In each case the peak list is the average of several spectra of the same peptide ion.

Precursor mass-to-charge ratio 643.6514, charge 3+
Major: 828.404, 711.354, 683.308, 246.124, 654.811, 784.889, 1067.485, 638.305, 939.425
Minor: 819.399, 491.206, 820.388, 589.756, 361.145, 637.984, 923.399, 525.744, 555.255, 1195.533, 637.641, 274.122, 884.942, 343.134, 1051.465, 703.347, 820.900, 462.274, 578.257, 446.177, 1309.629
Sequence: C[+57.0215]LSFLLQQQQQQHDR
Probability: 0.99
Elemental formula: C81H129N27O26S; Theoretical neutral mass: 1927.9323 Da; Residues the ladder does not order: Q12-H13, D14-R15
Labelled peaks:
246.124,a2
274.122,b2
343.134,b3-H2O
361.145,b3
555.255,y4
589.756,y9-NH3++
637.641,prec-H2O+++
637.984,prec-H2O+++ isotope
654.811,y10++
683.308,y5
711.354,y11++
784.889,y12++
819.399,y13-H2O++
820.388,b13++
820.900,b13++ isotope
828.404,y13++
884.942,y14++
939.425,y7
1067.485,y8
1195.533,y9

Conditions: The sample was obtained from Zea mays. Fragmentation mode: CID.